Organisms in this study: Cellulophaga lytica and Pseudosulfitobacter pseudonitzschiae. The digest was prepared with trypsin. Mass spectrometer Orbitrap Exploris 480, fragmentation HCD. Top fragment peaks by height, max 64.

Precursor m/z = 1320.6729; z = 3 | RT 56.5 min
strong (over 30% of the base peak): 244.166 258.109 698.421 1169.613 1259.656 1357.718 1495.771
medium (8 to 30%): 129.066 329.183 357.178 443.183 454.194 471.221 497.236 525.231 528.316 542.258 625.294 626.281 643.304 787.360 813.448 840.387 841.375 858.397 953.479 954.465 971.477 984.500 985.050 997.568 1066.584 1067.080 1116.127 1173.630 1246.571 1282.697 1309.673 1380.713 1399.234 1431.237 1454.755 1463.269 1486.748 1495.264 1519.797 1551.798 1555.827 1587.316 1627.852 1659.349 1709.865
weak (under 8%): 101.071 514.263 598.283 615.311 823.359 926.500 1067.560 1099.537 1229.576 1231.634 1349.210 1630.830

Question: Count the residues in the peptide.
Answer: Residue count: 39.

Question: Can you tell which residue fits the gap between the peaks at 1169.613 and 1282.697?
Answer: The step is 113.084; leucine or isoleucine (L/I) has residue mass 113.084 and matches it.

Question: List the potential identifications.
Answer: GAEVNATGSAIQM(ox)PVGDDVYGRLFNVIGDAIDGLGNLPK
Certainty: 0.99

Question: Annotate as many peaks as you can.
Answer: a2 (101.071) | b2 (129.066) | y2 (244.166) | b3 (258.109) | a4 (329.183) | b4 (357.178) | b5-NH3 (454.194) | b5 (471.221) | a6 (514.263) | b6-NH3 (525.231) | y5 (528.316) | b6 (542.258) | a7 (615.311) | b7-H2O (625.294) | b7-NH3 (626.281) | b7 (643.304) | y7 (698.421) | b9 (787.360) | y8 (813.448) | b10-H2O (840.387) | b10-NH3 (841.375) | b10 (858.397) | b11-H2O (953.479) | b11-NH3 (954.465) | b11 (971.477) | y19^2+ (985.050) | y10 (997.568) | y20^2+ (1066.584) | y20^2+ isotope (1067.080) | b12 (1099.537) | y21^2+ (1116.127) | y12 (1169.613) | y22^2+ (1173.630) | b13 (1246.571) | y24^2+ (1259.656) | y13 (1282.697) | y26-NH3^2+ (1349.210) | y26^2+ (1357.718) | y27-CH4SO^2+ (1399.234) | y27^2+ (1431.237) | y28-CH4SO^2+ (1463.269) | y28-NH3^2+ (1486.748) | y28^2+ (1495.264) | y28^2+ isotope (1495.771) | y29-CH4SO^2+ (1519.797) | y29^2+ (1551.798) | y30^2+ (1587.316) | y31^2+ (1630.830) | y32^2+ (1659.349) | y33^2+ (1709.865)

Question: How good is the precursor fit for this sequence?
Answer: The calculated value is m/z 1320.6651, and the resulting error is +5.9 ppm.

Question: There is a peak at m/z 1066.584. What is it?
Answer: The ion y20^2+ gives the peak at m/z 1066.584; it corresponds to the last 20 residues (YGRLFNVIGDAIDGLGNLPK), charge 2+.